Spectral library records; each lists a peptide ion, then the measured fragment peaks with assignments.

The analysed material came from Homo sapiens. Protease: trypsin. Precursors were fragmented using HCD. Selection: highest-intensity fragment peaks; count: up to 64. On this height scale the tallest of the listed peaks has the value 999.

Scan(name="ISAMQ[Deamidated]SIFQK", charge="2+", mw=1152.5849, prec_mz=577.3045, mz=[120.082, 127.087, 129.103, 130.087, 131.082, 147.114, 150.989, 155.118, 159.077, 173.130, 175.091, 176.921, 183.114, 184.977, 201.125, 203.086, 209.130, 239.096, 249.113, 249.146, 254.151, 257.000, 257.161, 258.146, 272.163, 273.032, 275.173, 276.135, 284.010, 288.010, 299.064, 313.028, 327.206, 341.185, 350.985, 355.072, 401.150, 406.624, 418.176, 422.242, 423.227, 441.724, 453.974, 454.979, 455.969, 462.463, 465.960, 478.975, 496.992, 505.653, 535.328, 536.316, 601.271, 622.357, 623.347, 733.391, 734.383, 751.406, 781.257, 882.444, 953.482, 1022.506, 1040.517, 1050.492], i=[42, 24, 70, 24, 21, 87, 25, 14, 22, 325, 76, 13, 273, 13, 320, 39, 30, 40, 30, 16, 275, 14, 17, 83, 143, 31, 68, 29, 81, 15, 25, 27, 24, 18, 175, 249, 21, 22, 28, 220, 163, 61, 17, 143, 67, 17, 35, 60, 41, 18, 39, 29, 21, 158, 188, 41, 81, 429, 20, 451, 724, 97, 999, 27], assignment=["imm. F", "", "y1-H2O", "y1-NH3", "SA-CO internal", "y1", "", "", "SA internal", "a2", "AM-CO internal", "", "b2-H2O", "", "b2", "AM internal", "", "", "", "", "b3-H2O", "", "y2-H2O", "y2-NH3", "b3", "", "y2", "FQ internal", "", "", "", "", "", "", "", "", "", "", "", "y3", "", "y7++", "", "", "", "", "", "", "", "", "y4", "", "b6-H2O", "y5", "", "y6-H2O", "y6-NH3", "y6", "", "y7", "y8", "y9-H2O", "y9", ""])
Conf.: high

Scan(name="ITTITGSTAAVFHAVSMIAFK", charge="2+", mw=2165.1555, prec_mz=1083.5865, mz=[120.081, 129.102, 130.086, 147.113, 185.092, 187.144, 197.128, 215.139, 254.151, 280.166, 294.181, 298.176, 316.187, 355.199, 365.217, 381.213, 383.266, 399.225, 401.275, 411.261, 417.234, 429.272, 438.232, 478.303, 494.298, 525.266, 530.321, 543.279, 609.345, 625.348, 638.348, 696.375, 698.364, 739.396, 786.402, 795.441, 810.438, 818.924, 819.431, 828.440, 857.433, 866.479, 869.455, 925.995, 956.503, 976.520, 1003.539, 1027.537, 1066.079, 1074.590, 1075.073, 1150.609, 1249.674, 1320.715, 1359.734, 1373.722, 1391.746, 1470.790, 1492.793, 1493.795, 1579.832, 1636.853, 1637.853, 1737.899], i=[90, 102, 67, 128, 78, 239, 279, 253, 69, 290, 242, 999, 278, 63, 335, 72, 67, 146, 119, 156, 77, 78, 66, 129, 67, 88, 89, 63, 82, 68, 65, 345, 77, 72, 117, 134, 71, 69, 85, 70, 78, 243, 136, 77, 88, 114, 305, 139, 68, 75, 136, 460, 231, 315, 66, 67, 222, 82, 164, 173, 114, 254, 295, 308], assignment=["imm. F", "y1-H2O", "y1-NH3", "y1", "", "a2", "b2-H2O", "b2", "", "", "y2", "b3-H2O", "b3", "", "y3", "", "", "", "a4", "b4-H2O", "TTIT internal", "b4", "", "y4", "", "", "b5", "", "y5", "y11++", "", "y6", "", "", "", "y7", "", "y16++", "y16++ M+1", "b9-H2O", "", "y8", "y17++", "y18++", "", "y19++", "y9", "", "", "parent-H2O++", "parent-NH3++", "y10", "y11", "y12", "", "", "y13", "b15", "y14", "y14 M+1", "y15", "y16", "y16 M+1", "y17"])
Conf.: high

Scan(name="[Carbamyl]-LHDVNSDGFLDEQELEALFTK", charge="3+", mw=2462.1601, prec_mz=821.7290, mz=[147.113, 197.128, 200.103, 201.087, 201.123, 215.139, 227.102, 229.117, 240.098, 242.149, 243.132, 245.076, 248.160, 249.159, 258.108, 276.133, 294.156, 314.171, 355.234, 369.140, 373.134, 395.228, 409.181, 508.251, 508.315, 579.352, 587.241, 622.295, 623.288, 636.776, 693.298, 701.298, 708.392, 711.343, 742.817, 751.821, 816.347, 824.350, 860.871, 864.345, 873.409, 881.374, 932.509, 950.518, 969.514, 985.416, 986.481, 1000.445, 1011.411, 1028.442, 1061.553, 1062.544, 1078.580, 1099.568, 1141.526, 1207.626, 1256.555, 1281.680, 1305.630, 1322.649, 1382.730, 1385.593, 1435.749, 1496.840], i=[172, 98, 90, 105, 90, 92, 114, 151, 179, 139, 122, 231, 306, 148, 179, 96, 132, 161, 121, 86, 94, 592, 312, 308, 258, 410, 300, 281, 143, 192, 93, 260, 440, 254, 483, 276, 168, 257, 208, 98, 123, 999, 91, 498, 146, 130, 161, 303, 152, 839, 198, 146, 285, 101, 319, 175, 229, 139, 140, 390, 124, 141, 88, 88], assignment=["y1", "", "", "EA internal", "LD-CO internal", "EL-CO internal", "", "LD internal", "EQ-H2O internal", "", "EL internal", "DE internal", "y2", "", "EQ internal", "", "b2", "LEA internal", "", "", "DEQ internal", "y3", "b3", "b4", "y4", "y5", "", "b5", "", "", "b12++", "", "y6", "", "", "", "", "b7", "", "b8-NH3", "", "b8", "y8-H2O", "y8", "", "", "", "a9", "b9-NH3", "b9", "y9-NH3", "", "y9", "", "b10", "y10", "b11", "", "y11-NH3", "y11", "", "b12", "", ""])
Conf.: high